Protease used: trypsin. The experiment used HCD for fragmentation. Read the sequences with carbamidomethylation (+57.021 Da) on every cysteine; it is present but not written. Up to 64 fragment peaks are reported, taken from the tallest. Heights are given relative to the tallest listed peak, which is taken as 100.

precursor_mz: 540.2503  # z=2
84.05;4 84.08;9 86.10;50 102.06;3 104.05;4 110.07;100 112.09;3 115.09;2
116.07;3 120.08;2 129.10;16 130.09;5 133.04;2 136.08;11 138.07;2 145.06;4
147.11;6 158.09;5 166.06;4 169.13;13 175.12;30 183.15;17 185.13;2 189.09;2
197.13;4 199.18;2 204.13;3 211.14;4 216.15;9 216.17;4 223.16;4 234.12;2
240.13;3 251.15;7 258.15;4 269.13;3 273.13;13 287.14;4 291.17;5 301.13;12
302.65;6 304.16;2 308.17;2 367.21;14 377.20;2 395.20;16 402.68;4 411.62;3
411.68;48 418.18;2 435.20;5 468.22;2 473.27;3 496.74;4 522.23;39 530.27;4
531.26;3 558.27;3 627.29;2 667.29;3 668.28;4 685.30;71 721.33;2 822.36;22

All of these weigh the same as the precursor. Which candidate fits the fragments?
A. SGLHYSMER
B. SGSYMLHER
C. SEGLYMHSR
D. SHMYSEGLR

Candidate A: SGLHYSMER.

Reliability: 99%
Peak annotations: imm E-H2O 84.05, imm L/I 86.10, imm E 102.06, imm M 104.05, imm H 110.07, imm R-NH3 112.09, imm Y 136.08, b(2) 145.06, y(1)-NH3 158.09, y(1) 175.12, internal-LH-CO 223.16, b(3)-H2O 240.13, internal-LH 251.15, b(3) 258.15, internal-HY-CO 273.13, y(2)-NH3 287.14, internal-HY 301.13, y(2) 304.16, internal-GLH 308.17, a(4) 367.21, b(4)-H2O 377.20, b(4) 395.20, y(6)-H2O^2 402.68, y(6)^2 411.68, y(3)-NH3 418.18, y(3) 435.20, y(7)^2 468.22, y(8)^2 496.74, y(4) 522.23, a(5) 530.27, b(5) 558.27, b(6)-H2O 627.29, y(5)-H2O 667.29, y(5)-NH3 668.28, y(5) 685.30, y(6) 822.36